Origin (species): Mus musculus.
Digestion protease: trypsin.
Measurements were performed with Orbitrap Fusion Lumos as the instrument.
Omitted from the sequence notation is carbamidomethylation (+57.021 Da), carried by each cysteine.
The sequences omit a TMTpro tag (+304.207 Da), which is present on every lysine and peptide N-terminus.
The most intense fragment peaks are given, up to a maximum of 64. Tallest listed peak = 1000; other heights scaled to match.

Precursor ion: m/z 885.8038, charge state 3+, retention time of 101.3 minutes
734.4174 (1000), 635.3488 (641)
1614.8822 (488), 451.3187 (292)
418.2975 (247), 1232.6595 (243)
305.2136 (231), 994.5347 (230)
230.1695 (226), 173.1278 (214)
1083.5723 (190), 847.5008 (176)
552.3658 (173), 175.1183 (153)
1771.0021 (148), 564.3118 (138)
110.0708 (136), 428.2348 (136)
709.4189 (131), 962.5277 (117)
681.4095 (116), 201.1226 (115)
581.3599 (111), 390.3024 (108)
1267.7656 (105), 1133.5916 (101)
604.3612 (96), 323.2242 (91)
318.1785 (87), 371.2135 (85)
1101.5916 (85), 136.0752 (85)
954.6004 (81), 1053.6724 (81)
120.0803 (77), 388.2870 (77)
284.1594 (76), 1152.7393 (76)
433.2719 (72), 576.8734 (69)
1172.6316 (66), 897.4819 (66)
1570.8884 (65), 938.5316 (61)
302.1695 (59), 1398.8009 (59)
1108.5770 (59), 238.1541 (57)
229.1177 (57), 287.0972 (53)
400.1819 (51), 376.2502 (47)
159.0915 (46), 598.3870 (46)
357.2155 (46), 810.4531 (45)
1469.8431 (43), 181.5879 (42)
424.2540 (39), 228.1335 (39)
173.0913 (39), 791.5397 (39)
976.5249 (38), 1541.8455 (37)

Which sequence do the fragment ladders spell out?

A precursor at m/z 885.8038 with charge 3+ means a neutral mass of 2654.390 Da.

The y ladder begins at 19.018 (water plus a proton) and is read from the C-terminus:
y1 451.3187: +432.3009 = K(+304.21)
y2 552.3658: +101.0471 = T
y3 681.4095: +129.0437 = E
y4 810.4531: +129.0436 = E
y5 897.4819: +87.0288 = S
y6 994.5347: +97.0528 = P
y7 1108.5770: +114.0423 = N
Intact peptide (MH+) less the final y ion: 1546.82 = a gap that this step does not resolve

b series, reading in from the N-terminus, initial value a proton (1.007):
b(n) 433.2719: +432.2646 = a gap that fits Q, or A + G, after taking off the terminal +304.21 (order open)
b(n) 564.3118: +131.0399 = M
b(n) 635.3488: +71.0370 = A
b(n) 734.4174: +99.0686 = V
b(n) 847.5008: +113.0834 = L/I
b(n) 962.5277: +115.0269 = D
b(n) 1133.5916: +171.0639 = a gap that fits G + N (order open)
b(n) 1232.6595: +99.0679 = V

Joining the ladders at b 1232.6595 and y 1108.5770: 315.17 = a gap that this step does not resolve

What the steps support is <432.2646>MAVLD<171.0639>V<315.17>NPSEETK; they leave the rest open. I and L are not distinguished.

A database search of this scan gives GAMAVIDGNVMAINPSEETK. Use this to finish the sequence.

432.2646 Da is [TMTpro]-GA, whose residues add up to 432.266.
171.0639 Da is GN, whose residues add up to 171.064.
315.17 Da is MAI, whose residues add up to 315.162.
Total: 2654.390 Da calculated, 2654.390 Da from the precursor.

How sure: secure, 99%
Labelled peaks:
m/z 451.3187: y1
m/z 552.3658: y2
m/z 681.4095: y3
m/z 810.4531: y4
m/z 897.4819: y5
m/z 994.5347: y6
m/z 1108.5770: y7
m/z 433.2719: b2
m/z 564.3118: b3
m/z 635.3488: b4
m/z 734.4174: b5
m/z 847.5008: b6
m/z 962.5277: b7
m/z 1133.5916: b9
m/z 1232.6595: b10
m/z 976.5249: y6-H2O
m/z 201.1226: internal ID-CO
m/z 228.1335: internal IN
m/z 229.1177: internal ID
m/z 287.0972: internal DGN
m/z 400.1819: internal IDGN
m/z 305.2136: tag ion